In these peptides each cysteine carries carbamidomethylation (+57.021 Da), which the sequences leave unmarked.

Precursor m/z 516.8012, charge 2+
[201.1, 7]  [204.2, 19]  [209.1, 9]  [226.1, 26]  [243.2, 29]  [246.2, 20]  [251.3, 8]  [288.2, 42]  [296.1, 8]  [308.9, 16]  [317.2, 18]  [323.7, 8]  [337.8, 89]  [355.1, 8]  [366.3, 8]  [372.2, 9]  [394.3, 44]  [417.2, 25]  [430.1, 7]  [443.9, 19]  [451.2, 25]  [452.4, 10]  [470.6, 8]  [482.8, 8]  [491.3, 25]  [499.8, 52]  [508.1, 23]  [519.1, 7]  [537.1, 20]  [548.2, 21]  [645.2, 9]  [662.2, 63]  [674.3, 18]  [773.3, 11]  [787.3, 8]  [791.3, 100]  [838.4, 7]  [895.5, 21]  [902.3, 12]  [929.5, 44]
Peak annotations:
- 246.2: y(2)
- 838.4: y(8)
- 895.5: y(9)
- 537.1: b(6)
- 674.3: b(7)
- 337.8: b(7)^2+
- 787.3: b(8)
- 394.3: b(8)^2+
- 443.9: b(9)^2+
- 519.1: b(6)-H2O
Hits:
#1 HGGLTAHIVK 0.98
Monoisotopic mass: 1031.5876 Da; Precursor mass error: +0.2 ppm; Bond coverage: 6 of 9; From protein: Probable inactive metalloprotease YmfF (ymfF, O31764); Organism: Bacillus subtilis; Measured neutral mass: 1031.588 Da; Order not fixed by the main ion series: G3-A6

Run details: Source species: Bacillus subtilis subsp. subtilis NCIB 3610 = ATCC 6051 = DSM 10. Experimental condition: strain: NCIB 3610; material: pellicle biofilm cells; time: 28 h. Peptides were generated by digestion with trypsin. The fragments were produced by HCD. MS2 resolution: low (0.5 m/z tolerance).